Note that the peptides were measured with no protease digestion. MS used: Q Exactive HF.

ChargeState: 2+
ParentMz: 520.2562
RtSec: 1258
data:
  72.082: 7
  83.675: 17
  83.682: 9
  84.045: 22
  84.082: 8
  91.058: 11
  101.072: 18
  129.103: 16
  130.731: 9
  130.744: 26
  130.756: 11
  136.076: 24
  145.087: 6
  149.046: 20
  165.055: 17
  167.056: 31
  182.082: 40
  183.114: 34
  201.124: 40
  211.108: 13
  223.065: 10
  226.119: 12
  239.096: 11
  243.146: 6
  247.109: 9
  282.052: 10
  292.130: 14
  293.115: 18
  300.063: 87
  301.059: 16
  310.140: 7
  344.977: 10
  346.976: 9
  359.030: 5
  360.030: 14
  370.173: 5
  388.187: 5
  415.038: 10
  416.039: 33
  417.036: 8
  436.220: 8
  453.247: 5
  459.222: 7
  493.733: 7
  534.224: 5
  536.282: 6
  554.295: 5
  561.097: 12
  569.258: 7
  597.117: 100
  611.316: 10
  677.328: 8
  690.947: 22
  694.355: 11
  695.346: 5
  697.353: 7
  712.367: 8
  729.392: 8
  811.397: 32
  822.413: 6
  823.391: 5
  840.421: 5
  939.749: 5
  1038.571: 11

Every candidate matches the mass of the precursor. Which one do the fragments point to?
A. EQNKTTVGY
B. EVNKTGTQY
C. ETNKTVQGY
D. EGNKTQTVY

Option: B; peptide: EVNKTGTQY. b and y ion matches: 1 for A, 5 for B, 1 for C and 1 for D.

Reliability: very high
Annotation:
182.08,y(1)
310.14,y(2)
569.26,y(5)
697.35,y(6)
811.40,y(7)
292.13,y(2)-H2O
293.12,y(2)-NH3
211.11,b(2)-H2O
453.25,b(4)-H2O
554.30,b(5)-H2O
611.32,b(6)-H2O
712.37,b(7)-H2O
840.42,b(8)-H2O
201.12,a(2)
388.19,TGTQ internal
72.08,imm. V
84.05,imm. E-H2O
84.08,imm. K-NH3
101.07,imm. Q
136.08,imm. Y